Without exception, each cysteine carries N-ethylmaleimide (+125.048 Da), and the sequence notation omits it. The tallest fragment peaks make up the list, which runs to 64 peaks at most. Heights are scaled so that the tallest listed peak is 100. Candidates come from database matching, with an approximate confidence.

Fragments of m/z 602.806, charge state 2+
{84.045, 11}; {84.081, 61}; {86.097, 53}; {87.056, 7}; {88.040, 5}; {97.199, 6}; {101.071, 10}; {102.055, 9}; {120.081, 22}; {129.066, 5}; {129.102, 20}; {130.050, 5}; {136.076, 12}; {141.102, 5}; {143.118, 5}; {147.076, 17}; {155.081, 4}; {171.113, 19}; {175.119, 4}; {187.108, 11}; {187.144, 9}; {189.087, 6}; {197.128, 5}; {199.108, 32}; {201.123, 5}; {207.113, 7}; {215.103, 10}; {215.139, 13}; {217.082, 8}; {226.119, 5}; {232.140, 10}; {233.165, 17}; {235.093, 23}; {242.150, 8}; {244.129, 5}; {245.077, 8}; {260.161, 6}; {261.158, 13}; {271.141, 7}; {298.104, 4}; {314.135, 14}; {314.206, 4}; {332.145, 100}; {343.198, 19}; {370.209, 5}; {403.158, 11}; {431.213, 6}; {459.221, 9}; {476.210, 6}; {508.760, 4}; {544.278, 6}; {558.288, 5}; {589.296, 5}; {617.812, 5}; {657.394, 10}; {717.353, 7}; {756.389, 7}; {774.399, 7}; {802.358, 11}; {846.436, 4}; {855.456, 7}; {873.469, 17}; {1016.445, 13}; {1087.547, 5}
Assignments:
84.045: immonium E-H2O
86.097: immonium L/I
88.040: immonium D
102.055: immonium E
189.087: a2
217.082: b2
235.093: y2
314.135: y3-H2O
314.206: TIV internal
332.145: y3
431.213: y4
459.221: b3
756.389: b6-H2O
774.399: b6
855.456: b7-H2O
873.469: b7
Suggested sequence: SEK(+114.04)TTIVPTD
P(correct): 99%
Molecular formula: C50H85N13O21; Calculated mass: 1203.5983 Da; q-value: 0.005; From protein: Large ribosomal subunit protein uL6 (rpl-9, Q95Y90); Species: Caenorhabditis elegans; Precursor neutral mass: 1203.597 Da; Order not fixed by the main ion series: S1-E2, T4-I6, T9-D10

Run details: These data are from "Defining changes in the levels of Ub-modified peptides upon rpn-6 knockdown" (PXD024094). The sample was prepared from Caenorhabditis elegans. Worms lysed in urea, trypsin digested, diGly (K-ε-GG) antibody enrichment of Ub-peptides, C18 StageTip cleanup, label-free LC-MS/MS on Q Exactive Plus. The sample: material: whole worms; genotype: wild type; time: day 5 of adulthood; extract: diGly (K-ε-GG) peptide enrichment; treatment: rpn-6 RNAi. The digestion used trypsin. The method of fragmentation was HCD.